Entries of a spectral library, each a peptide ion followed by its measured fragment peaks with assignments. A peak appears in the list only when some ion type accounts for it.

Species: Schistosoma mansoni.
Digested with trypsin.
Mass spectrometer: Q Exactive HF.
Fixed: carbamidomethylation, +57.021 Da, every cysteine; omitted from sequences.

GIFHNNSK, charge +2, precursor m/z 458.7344
84.081 419 imm K-NH3
86.097 621 imm L/I
110.071 270 imm H
129.102 414 y1-H2O
130.086 143 y1-NH3
143.117 999 a2
147.112 337 y1
171.113 80 b2
234.144 45 y2
252.109 59 HN internal
285.134 184 FH internal
300.149 66 y5++
348.187 61 y3
445.204 137 y4-NH3
462.230 333 y4
581.280 55 y5-H2O
599.289 382 y5
746.358 276 y6
Assignment confidence: 99%

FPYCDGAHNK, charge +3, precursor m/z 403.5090
84.081 353 imm K-NH3
87.056 134 imm N
88.039 53 imm D
110.071 141 imm H
120.081 999 imm F
129.102 464 y1-H2O
130.086 97 y1-NH3
136.075 493 imm Y
147.113 152 y1
261.156 65 y2
398.214 73 y3
421.154 44 PYC internal
526.274 81 y5
641.297 158 y6
783.316 34 y7-H2O
801.328 234 y7
964.395 127 y8
Assignment confidence: 99%

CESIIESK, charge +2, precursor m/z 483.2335
102.055 57 imm E
129.102 373 y1-H2O
130.086 141 y1-NH3
133.043 220 a1
147.113 143 y1
173.128 71 SI-CO internal
201.123 155 SI internal
216.134 125 y2-H2O
234.144 475 y2
262.085 390 a2
290.080 157 b2
345.177 227 y3-H2O
359.100 59 b3-H2O
363.186 216 y3
377.111 95 b3
472.186 132 b4-H2O
476.271 348 y4
589.352 80 y5
676.386 999 y6
787.418 63 y7-H2O
805.430 56 y7
Assignment confidence: 99%

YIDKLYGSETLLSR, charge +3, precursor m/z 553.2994
136.075 999 imm Y
158.092 65 y1-NH3
175.118 305 y1
187.143 45 TL-CO internal
201.123 77 LS internal
215.139 45 TL internal
244.128 56 DK internal
249.159 459 a2
262.150 62 y2
375.235 291 y3
488.318 298 y4
589.365 314 y5
844.453 66 y8-H2O
862.462 329 y8
1025.525 366 y9
1138.612 96 y10
Assignment confidence: 99%